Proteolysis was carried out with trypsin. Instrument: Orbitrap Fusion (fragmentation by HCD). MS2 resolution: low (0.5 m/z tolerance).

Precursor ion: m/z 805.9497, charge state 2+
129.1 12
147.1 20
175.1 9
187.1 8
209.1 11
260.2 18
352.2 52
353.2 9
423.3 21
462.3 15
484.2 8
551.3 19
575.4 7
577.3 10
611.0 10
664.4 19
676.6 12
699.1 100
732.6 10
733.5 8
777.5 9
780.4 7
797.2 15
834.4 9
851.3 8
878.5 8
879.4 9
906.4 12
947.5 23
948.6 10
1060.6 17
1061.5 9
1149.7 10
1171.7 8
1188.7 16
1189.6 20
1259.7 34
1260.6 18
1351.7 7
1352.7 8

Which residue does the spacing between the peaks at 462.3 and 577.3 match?
Gap: 115.0 | Match: aspartate (D) | Residue mass: 115.0

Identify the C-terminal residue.
Lysine, written K.

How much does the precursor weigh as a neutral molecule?
That works out to 1609.885 Da: (m/z − 1.00728) × 2.

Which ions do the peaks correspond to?
y1-18 at 129.1, y1 at 147.1, a2 at 187.1, y2 at 260.2, b3 at 352.2, b3 isotope at 353.2, b4 at 423.3, y4 at 462.3, b5 at 551.3, b10^2+ at 575.4, y5 at 577.3, b11^2+ at 611.0, b6 at 664.4, b12^2+ at 676.6, y12^2+ at 699.1, b7 at 777.5, prec-18^2+ at 797.2, y7 at 834.4, a8 at 878.5, b8 at 906.4, y8 at 947.5, y8 isotope at 948.6, y9 at 1060.6, y9 isotope at 1061.5, b10 at 1149.7, y10-17 at 1171.7, y10 at 1188.7, y11 at 1259.7, y11 isotope at 1260.6, b12 at 1351.7

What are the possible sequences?
TLHAQIIEKDAMIK - secure

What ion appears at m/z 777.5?
The peak at m/z 777.5 is assigned to b7, which represents the first 7 residues (TLHAQII), charge 1+.